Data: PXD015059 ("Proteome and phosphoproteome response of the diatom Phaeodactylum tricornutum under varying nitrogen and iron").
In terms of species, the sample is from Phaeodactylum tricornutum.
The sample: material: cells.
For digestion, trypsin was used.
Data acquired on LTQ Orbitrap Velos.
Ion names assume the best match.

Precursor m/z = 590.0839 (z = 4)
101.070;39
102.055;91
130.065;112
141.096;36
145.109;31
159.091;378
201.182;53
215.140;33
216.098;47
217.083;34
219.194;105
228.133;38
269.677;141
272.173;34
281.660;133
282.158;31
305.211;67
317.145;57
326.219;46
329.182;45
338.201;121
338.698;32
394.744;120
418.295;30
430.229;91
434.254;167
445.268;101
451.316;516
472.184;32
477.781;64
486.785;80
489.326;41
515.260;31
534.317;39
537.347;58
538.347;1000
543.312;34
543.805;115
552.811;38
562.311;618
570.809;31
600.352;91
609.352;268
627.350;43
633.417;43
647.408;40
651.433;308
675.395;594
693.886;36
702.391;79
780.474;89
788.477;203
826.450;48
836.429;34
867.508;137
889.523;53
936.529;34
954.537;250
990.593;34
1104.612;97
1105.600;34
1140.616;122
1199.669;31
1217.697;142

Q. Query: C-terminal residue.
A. Lysine, written K.

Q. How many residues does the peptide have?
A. 15 amino acid residues.

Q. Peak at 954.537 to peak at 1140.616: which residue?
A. A difference of 186.079 is observed; it matches tryptophan (W), residue mass 186.079.

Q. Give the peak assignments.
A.
451.316 → y1
538.347 → y2
269.677 → y2^2
651.433 → y3
326.219 → y3^2
780.474 → y4
867.508 → y5
954.537 → y6
1140.616 → y7
570.809 → y7^2
627.350 → y8^2
434.254 → b1
562.311 → b2
675.395 → b3
788.477 → b4
889.523 → b5
1104.612 → b7
1217.697 → b8
633.417 → y3-H2O
936.529 → y6-H2O
534.317 → a2
215.140 → int. LT
216.098 → int. TN
217.083 → int. SE
228.133 → int. NL
317.145 → int. TTN
329.182 → int. TNL
430.229 → int. LTTN
515.260 → int. TNLW
101.070 → imm Q
102.055 → imm E
159.091 → imm W
305.211 → cleaved tag

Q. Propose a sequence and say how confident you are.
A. [iTRAQ8plex]-EQILTTNLWSSELSK[iTRAQ8plex] [0.99]

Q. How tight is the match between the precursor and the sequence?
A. Computed m/z 590.0848, giving -1.5 ppm error.